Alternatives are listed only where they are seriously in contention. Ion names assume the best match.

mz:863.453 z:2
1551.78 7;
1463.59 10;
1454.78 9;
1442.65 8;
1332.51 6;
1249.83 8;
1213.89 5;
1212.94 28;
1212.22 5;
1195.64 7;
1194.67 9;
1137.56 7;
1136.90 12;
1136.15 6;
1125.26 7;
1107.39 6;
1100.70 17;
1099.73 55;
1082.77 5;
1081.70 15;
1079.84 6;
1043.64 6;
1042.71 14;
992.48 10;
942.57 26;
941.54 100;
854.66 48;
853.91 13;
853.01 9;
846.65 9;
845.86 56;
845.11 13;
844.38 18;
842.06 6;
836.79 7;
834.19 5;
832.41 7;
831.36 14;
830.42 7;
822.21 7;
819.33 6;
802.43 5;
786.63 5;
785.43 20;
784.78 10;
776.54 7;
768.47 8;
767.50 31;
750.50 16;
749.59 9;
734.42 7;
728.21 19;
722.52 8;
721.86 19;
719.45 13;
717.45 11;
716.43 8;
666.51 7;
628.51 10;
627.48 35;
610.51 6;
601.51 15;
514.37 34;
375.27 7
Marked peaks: 601.51 = y5 | 716.43 = y6 +D | 844.38 = y7 +Q | 941.54 = y8 +P | 1042.71 = y9 +T | 1099.73 = y10 +G | 1454.78 = y13 +NQL | 728.21 = y13^2 | 784.78 = y14^2 +L | 627.48 = b5 | 785.43 = b7 +GT | 1551.78 = b14 | 1081.70 = y10-H2O | 610.51 = b5-NH3 | 666.51 = b6-H2O | 767.50 = b7-H2O | 514.37 = y4 or b4 | 1194.67 = b11-H2O or y11-H2O | 1212.94 = y11 or b11 | 854.66 = parent-H2O^2 | 628.51 = b5 13C | 942.57 = y8 13C | 1043.64 = y9 13C | 1100.70 = y10 13C
Proposed peptide: [Carbamidomethyl]-TLNQLGTPQDSPELR (moderate)
Neutral mass: 1724.891 Da

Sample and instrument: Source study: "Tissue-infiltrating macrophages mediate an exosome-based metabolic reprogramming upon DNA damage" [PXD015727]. The sample was obtained from Mus musculus. Sample conditions: run type: fraction series; material: bone marrow-derived macrophage conditioned medium; medium: serum-free medium; time: 24 hours culture; extract: SDS-PAGE gel slices, in-gel trypsin digest. The proteins had been digested by trypsin. MS used: LTQ Orbitrap. Fragment tolerance: 0.5 m/z.